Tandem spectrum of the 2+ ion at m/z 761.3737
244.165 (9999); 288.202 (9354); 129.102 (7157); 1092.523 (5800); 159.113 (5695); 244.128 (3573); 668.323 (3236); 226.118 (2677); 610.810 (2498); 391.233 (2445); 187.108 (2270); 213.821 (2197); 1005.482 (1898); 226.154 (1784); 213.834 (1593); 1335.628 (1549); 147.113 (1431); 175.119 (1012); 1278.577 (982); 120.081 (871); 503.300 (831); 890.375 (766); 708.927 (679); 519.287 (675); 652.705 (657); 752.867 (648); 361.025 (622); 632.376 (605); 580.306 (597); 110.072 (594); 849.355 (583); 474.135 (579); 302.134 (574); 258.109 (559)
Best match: SVDKSDEELQFPK
Estimated confidence: 99%
Modified residues: none
Chemical formula: C66H104N16O25
Calculated mass: 1520.7359 Da
Precursor error: -2.0 ppm
Backbone bonds with an ion: 9 of 12
Observed mass: 1520.733 Da
Assigned peaks:
120.081 imm(F)
129.102 y1-H2O
147.113 y1
159.113 a2
187.108 b2
226.154 y2-H2O
244.128 int DK
244.165 y2
302.134 b3
391.233 y3
519.287 y4
610.810 y10^2
632.376 y5
668.323 y11^2
752.867 precursor-NH3^2
890.375 b8
1005.482 y8
1092.523 y9
1278.577 b11
1335.628 y11

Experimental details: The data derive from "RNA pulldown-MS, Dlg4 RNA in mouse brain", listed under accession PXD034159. Source organism: Mus musculus. The sample: material: brain lysate; extract: RNA pulldown eluate (biotin elution). Enzymatic digestion was performed using trypsin. The instrument was Q Exactive HF.